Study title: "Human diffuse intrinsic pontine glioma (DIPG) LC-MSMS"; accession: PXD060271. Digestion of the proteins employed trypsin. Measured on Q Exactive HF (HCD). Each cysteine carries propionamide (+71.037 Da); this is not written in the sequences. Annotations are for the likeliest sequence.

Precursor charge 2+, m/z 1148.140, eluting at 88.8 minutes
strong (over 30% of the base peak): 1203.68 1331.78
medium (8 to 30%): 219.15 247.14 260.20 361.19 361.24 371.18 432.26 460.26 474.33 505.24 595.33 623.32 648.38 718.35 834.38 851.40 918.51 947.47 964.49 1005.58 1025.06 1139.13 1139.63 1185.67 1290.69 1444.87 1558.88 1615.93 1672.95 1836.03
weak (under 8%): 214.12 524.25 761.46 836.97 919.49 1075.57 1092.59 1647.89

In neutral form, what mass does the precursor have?
The expression (m/z − 1.00728) × 2 evaluates to 2294.265 Da.

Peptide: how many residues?
A total of 21 residues.

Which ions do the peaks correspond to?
{"int VGG": 214.12, "a(2)": 219.15, "b(2)": 247.14, "y(2)": 260.20, "b(4)": 361.19, "y(3)": 361.24, "a(5)": 432.26, "b(5)": 460.26, "y(4)": 474.33, "b(12)^2": 595.33, "b(6)": 623.32, "y(5)": 648.38, "y(6)": 761.46, "b(9)-NH3": 834.38, "y(15)^2": 836.97, "b(9)": 851.40, "y(16)^2": 918.51, "b(10)-NH3": 947.47, "b(10)": 964.49, "y(8)": 1005.58, "y(19)^2": 1025.06, "b(11)": 1092.59, "precursor-H2O^2": 1139.13, "precursor-NH3^2": 1139.63, "y(10)-H2O": 1185.67, "y(10)": 1203.68, "b(13)": 1290.69, "y(11)": 1331.78, "y(12)": 1444.87, "y(14)": 1615.93, "b(16)": 1647.89, "y(15)": 1672.95, "y(16)": 1836.03}

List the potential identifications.
  FVGGVYGGNIKPTPFLCLTLK (99%)

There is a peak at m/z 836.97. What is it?
The peak at m/z 836.97 belongs to y(15)^2, i.e. the last 15 residues (GGNIKPTPFLCLTLK), charge 2+.

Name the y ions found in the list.
y2, y3, y4, y5, y6, y8, y10, y11, y12, y14, y15, y16 and y19.

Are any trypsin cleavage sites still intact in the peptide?
None.

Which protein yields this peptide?
Pre-mRNA-splicing factor 38A (PRPF38A, Q8NAV1), residues 56 to 76.